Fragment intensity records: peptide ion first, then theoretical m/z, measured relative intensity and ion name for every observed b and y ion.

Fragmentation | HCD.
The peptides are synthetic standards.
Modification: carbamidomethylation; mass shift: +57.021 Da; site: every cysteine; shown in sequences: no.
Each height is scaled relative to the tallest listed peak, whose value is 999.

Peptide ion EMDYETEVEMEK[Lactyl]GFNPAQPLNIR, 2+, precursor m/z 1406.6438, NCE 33
175.119 203 y1
402.246 95 y3
612.383 999 y5
740.441 108 y6
908.531 548 y8
1022.574 190 y9
1226.664 383 y11
1426.780 97 y12

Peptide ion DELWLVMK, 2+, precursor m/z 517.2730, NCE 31
147.113 570 y1
245.077 999 b2
278.153 548 y2
338.696 6 y5++
358.161 121 b3
377.222 327 y3
395.238 57 y6++
490.306 445 y4
544.240 86 b4
657.324 111 b5
676.385 626 y5
789.469 565 y6
887.433 6 b7
918.512 8 y7

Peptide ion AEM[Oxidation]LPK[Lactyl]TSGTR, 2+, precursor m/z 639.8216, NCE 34
175.119 60 y1
201.087 90 b2
276.167 30 y2
333.188 16 y3
348.122 264 b3
409.722 148 y7++
420.220 41 y4
430.215 9 b7++
461.206 13 b4
466.264 17 y8++
521.268 66 y5
721.384 49 y6
818.437 999 y7
931.521 183 y8
946.455 6 b8
1078.556 52 y9

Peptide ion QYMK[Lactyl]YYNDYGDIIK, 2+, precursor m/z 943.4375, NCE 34
147.113 801 y1
260.197 330 y2
292.129 340 b2
412.213 203 y7++
423.170 247 b3
545.329 246 y5
708.393 255 y6
937.463 999 y8
1100.526 221 y9
1263.589 289 y10

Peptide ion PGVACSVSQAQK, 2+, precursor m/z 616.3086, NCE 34
147.113 156 y1
155.081 999 b2
254.150 649 b3
275.171 121 y2
325.187 288 b4
346.208 216 y3
454.219 35 y8++
474.267 86 y4
485.218 116 b5
561.299 424 y5
572.250 78 b6
660.367 131 y6
671.318 100 b7
747.400 408 y7
758.350 52 b8
886.409 87 b9
907.430 592 y8
957.446 89 b10
978.467 803 y9
1077.536 166 y10
1085.504 30 b11
1134.557 409 y11

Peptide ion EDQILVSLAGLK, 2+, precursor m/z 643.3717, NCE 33
147.113 91 y1
245.077 63 b2
260.197 66 y2
317.218 200 y3
373.135 471 b3
388.255 226 y4
486.219 100 b4
501.340 118 y5
588.372 637 y6
599.304 26 b5
687.440 719 y7
800.524 999 y8
913.608 306 y9
1041.667 45 y10
1156.694 12 y11

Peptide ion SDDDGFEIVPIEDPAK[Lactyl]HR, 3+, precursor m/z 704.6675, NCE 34
175.119 266 y1
203.066 232 b2
312.178 67 y2
318.093 115 b3
340.696 99 y5++
398.209 35 y6++
433.120 54 b4
462.730 25 y7++
490.142 46 b5
567.799 531 y9++
583.331 49 y4
617.333 110 y10++
637.210 38 b6
680.384 936 y5
766.253 68 b7
795.411 209 y6
879.337 29 b8
924.453 331 y7
1037.537 104 y8
1134.590 999 y9
1233.659 123 y10
1346.743 25 y11

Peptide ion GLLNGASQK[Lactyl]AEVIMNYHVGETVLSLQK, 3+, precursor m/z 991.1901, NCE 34
147.113 565 y1
171.113 579 b2
275.171 391 y2
284.197 351 b3
475.287 779 y4
588.372 413 y5
974.552 999 y9
1373.742 491 y12
1487.785 434 y13
1731.910 656 y15

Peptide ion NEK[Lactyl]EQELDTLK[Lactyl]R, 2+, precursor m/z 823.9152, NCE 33
175.119 332 y1
244.093 121 b2
375.235 200 y2
444.209 554 b3
488.319 128 y3
573.251 131 b4
589.367 432 y4
702.372 36 y10++
704.394 486 y5
817.478 565 y6
946.520 616 y7
1074.579 630 y8
1203.622 999 y9
1403.738 344 y10

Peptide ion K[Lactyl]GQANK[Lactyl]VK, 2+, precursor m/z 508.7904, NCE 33
147.113 267 y1
246.181 170 y2
258.145 99 b2
386.203 203 b3
408.732 11 y7++
446.297 63 y3
457.241 21 b4
560.340 601 y4
571.283 113 b5
631.377 999 y5
771.400 19 b6

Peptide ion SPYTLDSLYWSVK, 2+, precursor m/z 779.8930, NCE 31
147.113 867 y1
185.092 999 b2
333.213 280 y3
348.155 459 b3
499.253 80 y8++
519.293 532 y4
562.287 201 b5
677.314 65 b6
682.356 211 y5
795.440 140 y6
877.430 105 b8
882.472 246 y7
997.499 345 y8
1110.583 402 y9
1211.631 473 y10

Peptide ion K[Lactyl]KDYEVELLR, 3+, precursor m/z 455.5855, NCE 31
175.119 345 y1
265.668 6 y4++
288.203 171 y2
304.158 10 b4++
315.203 28 y5++
329.218 44 b2
368.679 13 b5++
401.287 556 y3
418.213 11 b6++
444.245 115 b3
482.735 3 b7++
530.330 999 y4
539.277 3 b8++
607.309 240 b4
629.398 344 y5
736.351 509 b5
758.441 11 y6
835.420 97 b6
964.462 40 b7